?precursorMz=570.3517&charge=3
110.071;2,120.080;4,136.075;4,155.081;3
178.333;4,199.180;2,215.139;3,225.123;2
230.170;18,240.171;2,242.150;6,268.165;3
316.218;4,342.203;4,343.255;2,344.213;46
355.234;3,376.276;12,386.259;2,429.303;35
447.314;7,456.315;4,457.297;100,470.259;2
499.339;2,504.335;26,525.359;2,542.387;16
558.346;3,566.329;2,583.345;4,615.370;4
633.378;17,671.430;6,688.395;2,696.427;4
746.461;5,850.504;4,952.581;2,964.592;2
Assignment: IQLLDLPGIIEGAK(+229.16) (99%)
Explained intensity: 42%; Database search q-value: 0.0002; From protein: Developmentally-regulated GTP-binding protein 1 (DRG1, Q9Y295); Position in protein: 113-126; Precursor neutral mass: 1708.033 Da
Ions assigned:
- 376.276: y1
- 447.314: y2
- 504.335: y3
- 633.378: y4
- 746.461: y5
- 242.150: b2
- 355.234: b3
- 583.345: b5
- 696.427: b6
- 850.504: b8
- 429.303: y2-18
- 615.370: y4-18
- 225.123: b2-17
- 268.165: int(LPG)
- 342.203: int(LLD)
- 470.259: int(QLLD)
- 230.170: intact tag

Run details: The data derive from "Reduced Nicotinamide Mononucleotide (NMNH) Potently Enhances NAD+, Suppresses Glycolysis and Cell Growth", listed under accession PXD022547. The origin of the sample is Homo sapiens. Conditions of this sample: material: cultured cells. Digestion enzyme: trypsin. Data were collected with HCD fragmentation on Orbitrap Fusion Lumos.